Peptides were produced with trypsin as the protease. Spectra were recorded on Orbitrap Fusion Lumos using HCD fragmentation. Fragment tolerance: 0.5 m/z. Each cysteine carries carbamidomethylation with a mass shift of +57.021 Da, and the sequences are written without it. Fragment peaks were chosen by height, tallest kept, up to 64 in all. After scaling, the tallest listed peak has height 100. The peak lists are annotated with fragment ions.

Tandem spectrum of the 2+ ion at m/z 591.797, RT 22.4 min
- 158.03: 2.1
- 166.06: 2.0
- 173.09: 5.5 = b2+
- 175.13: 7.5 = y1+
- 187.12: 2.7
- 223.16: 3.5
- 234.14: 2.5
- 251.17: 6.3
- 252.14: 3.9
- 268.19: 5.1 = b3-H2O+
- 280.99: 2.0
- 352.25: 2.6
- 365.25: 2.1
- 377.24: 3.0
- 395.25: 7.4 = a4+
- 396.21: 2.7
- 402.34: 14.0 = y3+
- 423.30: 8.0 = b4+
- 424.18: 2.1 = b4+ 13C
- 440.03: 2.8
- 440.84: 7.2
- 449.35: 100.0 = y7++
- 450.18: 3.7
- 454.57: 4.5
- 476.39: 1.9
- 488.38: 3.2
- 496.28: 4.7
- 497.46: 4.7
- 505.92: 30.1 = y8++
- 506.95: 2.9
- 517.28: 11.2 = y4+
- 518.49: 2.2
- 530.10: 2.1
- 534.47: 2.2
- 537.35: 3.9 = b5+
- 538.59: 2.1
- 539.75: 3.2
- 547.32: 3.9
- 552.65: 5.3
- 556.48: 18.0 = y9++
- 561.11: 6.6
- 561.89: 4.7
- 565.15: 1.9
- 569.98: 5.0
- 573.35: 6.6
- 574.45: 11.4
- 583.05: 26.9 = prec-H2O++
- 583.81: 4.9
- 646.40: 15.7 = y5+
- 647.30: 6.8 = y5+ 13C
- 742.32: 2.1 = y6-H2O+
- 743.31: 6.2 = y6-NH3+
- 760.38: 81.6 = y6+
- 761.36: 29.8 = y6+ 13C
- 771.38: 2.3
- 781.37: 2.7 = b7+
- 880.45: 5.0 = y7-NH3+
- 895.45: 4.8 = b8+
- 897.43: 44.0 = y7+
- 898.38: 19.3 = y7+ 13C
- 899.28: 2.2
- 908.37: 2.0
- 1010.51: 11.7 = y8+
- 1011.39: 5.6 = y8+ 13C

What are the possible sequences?
1. ATLHNEDNIR	99%